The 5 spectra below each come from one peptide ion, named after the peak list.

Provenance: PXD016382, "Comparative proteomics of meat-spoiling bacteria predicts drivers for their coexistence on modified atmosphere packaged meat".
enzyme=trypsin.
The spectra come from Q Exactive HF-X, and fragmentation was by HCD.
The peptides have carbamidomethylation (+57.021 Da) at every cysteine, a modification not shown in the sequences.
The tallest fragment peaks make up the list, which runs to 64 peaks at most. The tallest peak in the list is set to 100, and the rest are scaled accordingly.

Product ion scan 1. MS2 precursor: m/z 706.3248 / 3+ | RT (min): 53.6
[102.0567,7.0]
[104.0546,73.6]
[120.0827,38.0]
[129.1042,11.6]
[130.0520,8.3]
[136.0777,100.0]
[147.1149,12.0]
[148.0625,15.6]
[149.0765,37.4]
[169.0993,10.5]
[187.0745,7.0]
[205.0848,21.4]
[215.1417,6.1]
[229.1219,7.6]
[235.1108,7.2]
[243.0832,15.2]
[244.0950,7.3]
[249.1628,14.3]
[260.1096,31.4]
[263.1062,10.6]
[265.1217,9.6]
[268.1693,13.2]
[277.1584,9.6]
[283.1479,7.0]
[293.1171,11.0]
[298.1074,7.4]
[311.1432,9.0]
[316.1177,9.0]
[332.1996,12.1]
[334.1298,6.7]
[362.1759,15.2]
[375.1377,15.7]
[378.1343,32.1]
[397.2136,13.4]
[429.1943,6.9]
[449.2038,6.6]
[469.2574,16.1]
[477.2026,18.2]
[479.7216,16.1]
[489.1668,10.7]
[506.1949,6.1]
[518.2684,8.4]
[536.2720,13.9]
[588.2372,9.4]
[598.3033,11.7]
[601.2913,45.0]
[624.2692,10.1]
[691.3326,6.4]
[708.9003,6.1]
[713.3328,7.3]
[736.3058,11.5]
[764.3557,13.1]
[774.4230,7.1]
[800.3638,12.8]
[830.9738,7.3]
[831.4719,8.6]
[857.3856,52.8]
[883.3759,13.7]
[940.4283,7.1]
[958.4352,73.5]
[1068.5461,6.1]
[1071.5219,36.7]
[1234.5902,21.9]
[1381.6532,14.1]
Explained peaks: 147.1149 is y1 +K | 332.1996 is y3 +GQ | 469.2574 is y4 +H | 598.3033 is y5 +E | 713.3328 is y6 +D | 800.3638 is y7 +S | 857.3856 is y8 +G | 429.1943 is y8²⁺ | 958.4352 is y9 +T | 479.7216 is y9²⁺ | 1071.5219 is y10 +L | 1234.5902 is y11 +Y | 1381.6532 is y12 +F | 691.3326 is y12²⁺ | 260.1096 is b2 +MQ | 375.1377 is b3 +D | 736.3058 is b6 +FDV | 883.3759 is b7 +F | 129.1042 is y1-H2O | 940.4283 is y9-H2O | 243.0832 is b2-NH3 | 215.1417 is int LT | 235.1108 is int DF-CO | 244.0950 is int QD | 249.1628 is int YL-CO | 263.1062 is int DF | 277.1584 is int YL | 283.1479 is int FY-CO | 311.1432 is int FY | 362.1759 is int FDV | 378.1343 is int DFD | 477.2026 is int DFDV | 506.1949 is int QDFD | 102.0567 is immonium E | 104.0546 is immonium M | 120.0827 is immonium F | 136.0777 is immonium Y
Match: MQDFDVFYLTGSDEHGQK (99%)

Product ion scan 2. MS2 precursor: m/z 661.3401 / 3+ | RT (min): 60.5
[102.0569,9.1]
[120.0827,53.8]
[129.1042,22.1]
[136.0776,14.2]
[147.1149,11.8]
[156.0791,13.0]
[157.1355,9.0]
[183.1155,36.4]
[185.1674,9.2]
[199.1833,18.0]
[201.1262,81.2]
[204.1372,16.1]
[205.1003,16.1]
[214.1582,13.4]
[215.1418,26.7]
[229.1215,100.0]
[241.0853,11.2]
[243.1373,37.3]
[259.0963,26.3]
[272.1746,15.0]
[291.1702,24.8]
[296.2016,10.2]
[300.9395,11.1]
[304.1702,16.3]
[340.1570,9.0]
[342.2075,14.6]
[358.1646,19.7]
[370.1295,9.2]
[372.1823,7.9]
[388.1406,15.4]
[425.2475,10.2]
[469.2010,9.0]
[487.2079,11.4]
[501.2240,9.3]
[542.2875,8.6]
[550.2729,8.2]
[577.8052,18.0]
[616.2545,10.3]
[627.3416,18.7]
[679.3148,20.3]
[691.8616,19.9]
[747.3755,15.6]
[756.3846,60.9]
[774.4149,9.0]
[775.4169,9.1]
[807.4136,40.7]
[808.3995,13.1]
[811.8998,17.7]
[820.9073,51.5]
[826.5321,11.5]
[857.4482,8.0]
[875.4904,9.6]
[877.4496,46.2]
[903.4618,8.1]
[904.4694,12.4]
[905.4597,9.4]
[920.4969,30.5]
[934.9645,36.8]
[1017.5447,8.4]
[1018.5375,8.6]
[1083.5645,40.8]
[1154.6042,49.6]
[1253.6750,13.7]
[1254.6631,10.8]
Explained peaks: 147.1149 is y1 +K | 204.1372 is y2 +G | 291.1702 is y3 +S | 550.2729 is y5 +QM | 679.3148 is y6 +E | 807.4136 is y7 +K | 920.4969 is y8 +I | 1083.5645 is y9 +Y | 542.2875 is y9²⁺ | 1154.6042 is y10 +A | 577.8052 is y10²⁺ | 1253.6750 is y11 +V | 627.3416 is y11²⁺ | 691.8616 is y12²⁺ +E | 756.3846 is y13²⁺ +E | 820.9073 is y14²⁺ +E | 877.4496 is y15²⁺ +L | 934.9645 is y16²⁺ +D | 229.1215 is b2 +LD | 342.2075 is b3 +L | 129.1042 is y1-H2O | 747.3755 is y13-H2O²⁺ | 811.8998 is y14-H2O²⁺ | 201.1262 is a2 | 215.1418 is int LE-CO | 241.0853 is int EE-H2O | 243.1373 is int LE | 259.0963 is int EE | 340.1570 is int DLE-H2O | 358.1646 is int DLE | 370.1295 is int EEE-H2O | 372.1823 is int LEE | 388.1406 is int EEE | 487.2079 is int DLEE | 501.2240 is int LEEE | 102.0569 is immonium E | 136.0776 is immonium Y
Match: LDLEEEVAYIKEQMSGK (99%)

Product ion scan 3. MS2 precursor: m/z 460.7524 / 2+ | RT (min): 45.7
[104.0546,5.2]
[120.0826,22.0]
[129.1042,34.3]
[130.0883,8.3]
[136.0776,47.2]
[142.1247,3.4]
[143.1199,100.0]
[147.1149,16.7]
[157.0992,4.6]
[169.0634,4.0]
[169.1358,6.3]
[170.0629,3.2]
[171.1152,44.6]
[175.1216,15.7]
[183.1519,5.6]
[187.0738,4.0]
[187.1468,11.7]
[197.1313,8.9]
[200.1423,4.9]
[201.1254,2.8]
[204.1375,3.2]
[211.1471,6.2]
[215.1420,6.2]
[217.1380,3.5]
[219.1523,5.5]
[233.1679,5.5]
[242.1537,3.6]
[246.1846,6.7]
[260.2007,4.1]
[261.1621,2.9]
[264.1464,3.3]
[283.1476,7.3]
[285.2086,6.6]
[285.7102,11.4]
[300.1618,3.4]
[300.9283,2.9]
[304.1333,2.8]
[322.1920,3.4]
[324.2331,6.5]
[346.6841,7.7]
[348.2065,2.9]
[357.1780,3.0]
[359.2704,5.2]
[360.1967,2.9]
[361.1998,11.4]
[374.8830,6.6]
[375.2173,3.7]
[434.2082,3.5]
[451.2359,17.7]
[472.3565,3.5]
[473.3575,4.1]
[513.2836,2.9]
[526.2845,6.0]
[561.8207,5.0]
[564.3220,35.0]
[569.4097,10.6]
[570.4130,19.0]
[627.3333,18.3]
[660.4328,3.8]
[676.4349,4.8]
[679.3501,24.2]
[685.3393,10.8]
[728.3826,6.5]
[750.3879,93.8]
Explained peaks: 175.1216 is y1 +R | 451.2359 is y3 +FE | 564.3220 is y4 +I | 679.3501 is y5 +D | 750.3879 is y6 +A | 171.1152 is b2 +AV | 242.1537 is b3 +A | 357.1780 is b4 +D | 434.2082 is y3-NH3 | 143.1199 is a2 | 187.0738 is int AD | 233.1679 is int IF-CO | 261.1621 is int IF | 300.1618 is int ADI | 120.0826 is immonium F
Match: AVADIFER (99%)

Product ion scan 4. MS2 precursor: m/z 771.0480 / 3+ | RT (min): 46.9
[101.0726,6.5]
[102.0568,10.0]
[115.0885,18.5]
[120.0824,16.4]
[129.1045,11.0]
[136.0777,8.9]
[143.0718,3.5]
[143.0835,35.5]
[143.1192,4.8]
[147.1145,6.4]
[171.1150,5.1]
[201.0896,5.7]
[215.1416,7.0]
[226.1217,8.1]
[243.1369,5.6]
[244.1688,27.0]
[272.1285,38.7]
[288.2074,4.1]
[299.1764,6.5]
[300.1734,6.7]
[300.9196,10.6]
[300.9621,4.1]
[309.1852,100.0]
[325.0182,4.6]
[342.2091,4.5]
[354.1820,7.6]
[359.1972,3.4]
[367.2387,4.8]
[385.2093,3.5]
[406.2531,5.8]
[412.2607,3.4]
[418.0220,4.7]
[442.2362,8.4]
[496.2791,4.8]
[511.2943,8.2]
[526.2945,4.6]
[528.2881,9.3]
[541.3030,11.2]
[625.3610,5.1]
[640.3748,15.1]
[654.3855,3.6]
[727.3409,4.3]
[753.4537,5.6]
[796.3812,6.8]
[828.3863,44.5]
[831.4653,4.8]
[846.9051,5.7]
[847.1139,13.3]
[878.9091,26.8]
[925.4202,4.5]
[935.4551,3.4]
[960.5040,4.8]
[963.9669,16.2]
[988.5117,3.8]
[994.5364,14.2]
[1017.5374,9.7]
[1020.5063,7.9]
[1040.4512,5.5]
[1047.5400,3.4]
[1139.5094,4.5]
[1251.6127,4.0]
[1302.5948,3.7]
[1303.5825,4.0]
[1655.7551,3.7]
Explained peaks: 147.1145 is y1 +K | 406.2531 is y3 +MK | 925.4202 is y8 | 1040.4512 is y9 +D | 1139.5094 is y10 +V | 1302.5948 is y11 +Y | 1655.7551 is y14 +PQQ | 828.3863 is y14²⁺ | 878.9091 is y15²⁺ +T | 935.4551 is y16²⁺ +I | 963.9669 is y17²⁺ +G | 1020.5063 is y18²⁺ +L | 143.0835 is b2 +AA | 272.1285 is b3 +E | 385.2093 is b4 +L | 442.2362 is b5 +G | 129.1045 is y1-H2O | 796.3812 is y14-CH4SO²⁺ | 846.9051 is y15-CH4SO²⁺ | 988.5117 is y18-CH4SO²⁺ | 115.0885 is a2 | 354.1820 is int PQQ | 101.0726 is immonium Q | 102.0568 is immonium E | 136.0777 is immonium Y
Match: AAELGITPQQYVDDM(+15.99)AADMKK (95%)

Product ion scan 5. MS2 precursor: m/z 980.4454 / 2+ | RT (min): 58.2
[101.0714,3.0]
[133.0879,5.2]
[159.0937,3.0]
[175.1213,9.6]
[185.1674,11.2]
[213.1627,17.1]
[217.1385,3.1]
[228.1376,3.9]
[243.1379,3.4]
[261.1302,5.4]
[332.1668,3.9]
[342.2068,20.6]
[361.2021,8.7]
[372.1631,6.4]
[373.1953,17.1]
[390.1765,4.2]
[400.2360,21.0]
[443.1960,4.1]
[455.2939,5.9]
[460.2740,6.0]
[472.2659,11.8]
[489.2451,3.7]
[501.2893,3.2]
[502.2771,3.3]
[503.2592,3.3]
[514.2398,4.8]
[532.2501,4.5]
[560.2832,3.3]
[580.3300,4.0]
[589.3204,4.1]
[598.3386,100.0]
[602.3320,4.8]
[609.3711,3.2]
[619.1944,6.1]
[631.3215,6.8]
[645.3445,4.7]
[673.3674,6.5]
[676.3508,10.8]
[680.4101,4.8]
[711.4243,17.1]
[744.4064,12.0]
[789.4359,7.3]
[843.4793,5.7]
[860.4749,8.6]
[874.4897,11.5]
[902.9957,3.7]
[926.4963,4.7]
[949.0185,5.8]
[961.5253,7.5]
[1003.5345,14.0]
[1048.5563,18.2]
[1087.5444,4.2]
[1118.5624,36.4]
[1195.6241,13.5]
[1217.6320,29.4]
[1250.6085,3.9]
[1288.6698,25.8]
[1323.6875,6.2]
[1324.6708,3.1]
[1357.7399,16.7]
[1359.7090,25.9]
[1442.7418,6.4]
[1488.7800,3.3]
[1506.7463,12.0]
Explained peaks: 175.1213 is y1 +R | 361.2021 is y2 +W | 460.2740 is y3 +V | 589.3204 is y4 +E | 676.3508 is y5 +S | 789.4359 is y6 +L | 860.4749 is y7 +A | 961.5253 is y8 +T | 1048.5563 is y9 +S | 1195.6241 is y10 +F | 1323.6875 is y11 +Q | 619.1944 is b5-H2O | 101.0714 is immonium Q | 159.0937 is immonium W
Match: EMDNM(+15.99)QFSTALSEVWR (95%)
Probably mixed in: VLELM(+15.99)AAVDEYIPTPQR/2 at m/z 981.02, with 213.1627 is b2 | 342.2068 is b3 | 400.2360 is y3 | 455.2939 is b4 | 598.3386 is y5 | 602.3320 is b5 | 673.3674 is b6 | 711.4243 is y6 | 744.4064 is b7 | 843.4793 is b8 | 874.4897 is y7 | 1003.5345 is y8 | 1087.5444 is b10 | 1118.5624 is y9 | 1217.6320 is y10 | 1250.6085 is b11 | 1288.6698 is y11 | 1359.7090 is y12 | 1506.7463 is y13